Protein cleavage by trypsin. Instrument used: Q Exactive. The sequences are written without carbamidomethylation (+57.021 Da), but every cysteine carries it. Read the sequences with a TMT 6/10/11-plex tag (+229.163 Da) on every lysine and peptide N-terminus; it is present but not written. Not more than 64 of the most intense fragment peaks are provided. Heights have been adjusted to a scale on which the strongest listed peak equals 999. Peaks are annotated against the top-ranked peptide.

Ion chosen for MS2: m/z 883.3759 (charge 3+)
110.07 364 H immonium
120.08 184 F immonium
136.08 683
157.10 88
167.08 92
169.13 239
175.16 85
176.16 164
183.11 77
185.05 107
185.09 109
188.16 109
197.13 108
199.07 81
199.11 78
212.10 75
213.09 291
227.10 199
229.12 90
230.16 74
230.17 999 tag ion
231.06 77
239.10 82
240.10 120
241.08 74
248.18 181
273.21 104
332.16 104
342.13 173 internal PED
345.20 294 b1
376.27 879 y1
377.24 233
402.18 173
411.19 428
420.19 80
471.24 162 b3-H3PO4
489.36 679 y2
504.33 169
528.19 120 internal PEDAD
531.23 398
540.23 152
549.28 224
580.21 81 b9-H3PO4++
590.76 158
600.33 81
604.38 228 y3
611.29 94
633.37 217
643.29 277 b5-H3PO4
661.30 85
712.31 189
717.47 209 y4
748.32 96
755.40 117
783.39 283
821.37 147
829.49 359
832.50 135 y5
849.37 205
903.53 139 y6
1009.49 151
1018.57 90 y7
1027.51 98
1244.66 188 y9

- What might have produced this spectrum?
  DGS(+79.97)GDS(+79.97)HPDFPEDADIDLK
Posterior probability: 99%
Alternatives: none

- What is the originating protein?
  Peptidyl-prolyl cis-trans isomerase D (PPID, Q08752), residues 196 to 214.

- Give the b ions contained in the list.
  b1.

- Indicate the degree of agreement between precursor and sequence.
  The calculated m/z equals 883.3784; accordingly, the error equals -2.8 ppm.